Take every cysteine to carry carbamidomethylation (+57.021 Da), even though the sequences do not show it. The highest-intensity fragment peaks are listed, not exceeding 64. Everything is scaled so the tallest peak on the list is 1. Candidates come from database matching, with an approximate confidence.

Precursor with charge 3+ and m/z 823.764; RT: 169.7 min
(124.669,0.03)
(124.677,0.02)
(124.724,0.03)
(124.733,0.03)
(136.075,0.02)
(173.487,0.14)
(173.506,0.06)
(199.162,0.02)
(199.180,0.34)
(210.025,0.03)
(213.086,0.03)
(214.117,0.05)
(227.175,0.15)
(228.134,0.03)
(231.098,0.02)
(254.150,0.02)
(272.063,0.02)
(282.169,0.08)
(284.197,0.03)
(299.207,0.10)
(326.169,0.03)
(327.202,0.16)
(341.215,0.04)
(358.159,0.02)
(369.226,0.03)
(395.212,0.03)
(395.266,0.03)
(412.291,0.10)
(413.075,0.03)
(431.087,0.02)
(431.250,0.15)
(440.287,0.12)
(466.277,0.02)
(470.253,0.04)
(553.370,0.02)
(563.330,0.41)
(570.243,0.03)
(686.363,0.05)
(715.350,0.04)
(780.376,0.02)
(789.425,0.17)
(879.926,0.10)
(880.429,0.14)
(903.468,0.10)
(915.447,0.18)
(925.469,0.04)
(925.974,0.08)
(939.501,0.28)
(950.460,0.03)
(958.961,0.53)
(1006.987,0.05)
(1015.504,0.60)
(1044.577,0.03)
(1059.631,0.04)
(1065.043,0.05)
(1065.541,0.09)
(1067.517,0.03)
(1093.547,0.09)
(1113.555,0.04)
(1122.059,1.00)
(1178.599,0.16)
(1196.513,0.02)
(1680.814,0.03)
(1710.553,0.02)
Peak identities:
369.226  y3 +PPR
466.277  y4 +P
563.330  y5 +P
282.169  y5²⁺
789.425  y7 +PE
395.212  y7²⁺
903.468  y8 +N
879.926  y16²⁺
915.447  y17²⁺ +A
958.961  y18²⁺ +S
1015.504  y19²⁺ +I
1065.043  y20²⁺ +V
1093.547  y21²⁺ +G
1122.059  y22²⁺ +G
1178.599  y23²⁺ +L
227.175  b2 +IL
284.197  b3 +G
341.215  b4 +G
440.287  b5 +V
553.370  b6 +I
1006.987  y19-NH3²⁺
1044.577  b11-H2O
199.180  a2
412.291  a5
214.117  internal-GGV
228.134  internal-LGG
327.202  internal-LGGV
136.075  imm. Y
880.429  y16²⁺ iso1
1065.541  y20²⁺ iso1
Leading candidate: ILGGVISAISEAAAQYNPEPPPPR with a sodium ion in place of a proton (+21.982 Da); the site is not settled - fairly high
Precursor neutral mass: 2468.270 Da

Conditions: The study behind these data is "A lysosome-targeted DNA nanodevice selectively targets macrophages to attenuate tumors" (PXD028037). Source species: Mus musculus. Digestion protease: trypsin. Instrument and fragmentation method: Orbitrap Fusion Lumos, HCD.